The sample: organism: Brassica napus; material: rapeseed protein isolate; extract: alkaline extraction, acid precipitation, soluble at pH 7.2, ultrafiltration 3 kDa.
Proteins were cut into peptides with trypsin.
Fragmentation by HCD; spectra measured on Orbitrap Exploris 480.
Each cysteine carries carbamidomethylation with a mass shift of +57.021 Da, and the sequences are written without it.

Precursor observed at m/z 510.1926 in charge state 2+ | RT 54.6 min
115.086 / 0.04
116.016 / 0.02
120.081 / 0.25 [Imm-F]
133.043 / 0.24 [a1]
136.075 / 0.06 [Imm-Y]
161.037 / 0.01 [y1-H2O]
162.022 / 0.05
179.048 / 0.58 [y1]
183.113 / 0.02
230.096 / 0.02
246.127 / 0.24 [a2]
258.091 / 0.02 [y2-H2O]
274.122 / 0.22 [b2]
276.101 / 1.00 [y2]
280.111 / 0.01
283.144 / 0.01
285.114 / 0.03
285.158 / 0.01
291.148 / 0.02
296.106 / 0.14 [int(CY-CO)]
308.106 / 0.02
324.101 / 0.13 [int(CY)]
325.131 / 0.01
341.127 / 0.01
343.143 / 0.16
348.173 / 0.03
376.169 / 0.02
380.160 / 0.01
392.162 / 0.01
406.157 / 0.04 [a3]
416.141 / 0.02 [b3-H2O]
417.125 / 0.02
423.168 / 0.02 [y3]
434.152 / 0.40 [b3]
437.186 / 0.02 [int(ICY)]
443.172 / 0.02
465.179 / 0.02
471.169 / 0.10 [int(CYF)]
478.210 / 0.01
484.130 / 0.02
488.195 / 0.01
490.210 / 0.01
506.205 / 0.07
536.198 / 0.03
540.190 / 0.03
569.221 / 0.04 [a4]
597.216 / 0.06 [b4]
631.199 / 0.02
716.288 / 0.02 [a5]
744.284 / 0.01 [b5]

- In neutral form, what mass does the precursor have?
  1018.371 Da = 2 × (m/z − 1.00728).

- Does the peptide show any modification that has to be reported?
  None.

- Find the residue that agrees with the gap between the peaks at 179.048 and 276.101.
  Difference 97.053, in line with proline (P) (residue mass 97.053).

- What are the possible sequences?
  CICYFPC (confidence 0.99)

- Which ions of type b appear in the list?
  b2, b3, b4 and b5.

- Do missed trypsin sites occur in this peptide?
  Missed sites: 0.

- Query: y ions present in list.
  y1, y2 and y3.

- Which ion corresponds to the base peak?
  Ion y2 is the peak at m/z 276.101: the last 2 residues (PC), charge 1+.